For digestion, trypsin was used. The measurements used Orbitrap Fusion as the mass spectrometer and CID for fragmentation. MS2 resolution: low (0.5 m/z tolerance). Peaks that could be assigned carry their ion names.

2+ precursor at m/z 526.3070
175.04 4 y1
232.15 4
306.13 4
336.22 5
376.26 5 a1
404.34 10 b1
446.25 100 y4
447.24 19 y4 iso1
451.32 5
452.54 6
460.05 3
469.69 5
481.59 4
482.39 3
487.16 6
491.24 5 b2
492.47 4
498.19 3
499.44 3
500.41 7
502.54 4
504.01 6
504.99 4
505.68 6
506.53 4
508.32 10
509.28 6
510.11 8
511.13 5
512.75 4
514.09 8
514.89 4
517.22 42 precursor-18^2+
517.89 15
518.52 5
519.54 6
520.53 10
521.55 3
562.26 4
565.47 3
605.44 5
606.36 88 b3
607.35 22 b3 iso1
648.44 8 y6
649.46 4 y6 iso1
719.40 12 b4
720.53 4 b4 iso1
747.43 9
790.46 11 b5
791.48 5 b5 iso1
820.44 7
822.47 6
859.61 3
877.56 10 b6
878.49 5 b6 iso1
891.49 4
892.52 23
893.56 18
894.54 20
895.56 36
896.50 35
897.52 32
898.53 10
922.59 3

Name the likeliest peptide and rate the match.
1) [TMTpro]-VSDLASR - 90%

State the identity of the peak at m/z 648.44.
m/z 648.44 is assigned as y6, that is, the last 6 residues (SDLASR), charge 1+.

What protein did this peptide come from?
Nucleosome-remodeling factor subunit BPTF (BPTF, Q12830), residues 1319 to 1325.